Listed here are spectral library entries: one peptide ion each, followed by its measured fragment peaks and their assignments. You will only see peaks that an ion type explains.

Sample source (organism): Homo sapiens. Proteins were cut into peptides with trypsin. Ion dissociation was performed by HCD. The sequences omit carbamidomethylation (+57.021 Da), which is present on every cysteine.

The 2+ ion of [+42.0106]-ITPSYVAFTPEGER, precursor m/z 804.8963
120.080: 7% (imm(F));
128.107: 47% (a1);
136.075: 10% (imm(Y));
157.096: 7% (int(PS-28));
175.118: 10% (y1);
185.092: 17% (int(PS));
229.154: 47% (a2);
239.139: 15% (b2-18);
257.149: 45% (b2);
320.161: 7% (int(AFT));
330.143: 16% (int(PSY-18));
348.154: 28% (int(PSY));
361.184: 7% (y3);
423.224: 6% (b4-18);
441.230: 3% (b4);
447.222: 19% (int(PSYV));
518.262: 12% (int(PSYVA));
570.254: 4% (y5-17);
587.276: 23% (y5);
676.827: 16% (y12^2);
688.324: 19% (y6);
835.394: 29% (y7);
906.429: 85% (y8);
1005.495: 41% (y9);
1168.563: 22% (y10);
1255.590: 29% (y11);
1352.643: 100% (y12)
Estimated probability: 99%

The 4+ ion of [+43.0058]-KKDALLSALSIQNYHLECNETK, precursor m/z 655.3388
183.113: 14% (int(LS-18));
199.181: 20% (int(LL-28));
201.123: 15% (int(LS));
227.175: 12% (int(LL));
248.161: 25% (y2);
391.233: 22% (b7-18^2);
400.236: 12% (b7^2);
426.749: 19% (b8-18^2);
486.269: 16% (b4);
582.321: 18% (b5-17);
599.351: 89% (b5);
651.283: 15% (y5);
709.315: 20% (y11-18^2);
709.804: 40% (y11-17^2);
712.438: 21% (b6);
718.312: 23% (y11^2);
774.857: 38% (y12^2);
780.333: 40% (y6);
781.455: 28% (b7-18);
799.471: 18% (b7);
809.866: 13% (y13-17^2);
810.366: 14% (y13-17^2 iso1);
818.375: 100% (y13^2);
870.508: 43% (b8);
874.914: 30% (y14^2);
893.409: 36% (y7);
910.434: 13% (y15^2);
953.955: 20% (y16^2);
1030.460: 35% (y8);
1151.552: 12% (y20-17^2);
1193.520: 17% (y9);
1307.573: 24% (y10)
Estimated probability: 98%

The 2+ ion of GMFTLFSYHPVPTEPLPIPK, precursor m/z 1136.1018
183.149: 14% (int(PL-28));
211.144: 8% (int(PL));
226.155: 18% (y2-18);
244.165: 100% (y2);
308.195: 6% (int(PLP));
419.174: 7% (b4-18);
421.280: 8% (int(PLPI));
437.183: 9% (b4);
454.301: 30% (y4);
532.260: 12% (b5-18);
664.438: 22% (y6);
679.327: 3% (b6-18);
861.462: 3% (y15^2);
991.584: 24% (y9);
1066.485: 6% (b9-18);
1084.490: 32% (b9);
1127.597: 7% (precursor-17^2);
1187.707: 55% (y11);
1280.609: 16% (b11);
1281.622: 16% (b11 iso1);
1324.747: 19% (y12);
1487.824: 9% (y13);
1574.837: 11% (y14);
1607.755: 15% (b14);
1721.921: 7% (y15);
1789.900: 7% (a16);
1817.895: 26% (b16);
2000.029: 7% (a18);
2001.042: 10% (a18 iso1);
2028.051: 19% (b18)
Estimated probability: 99%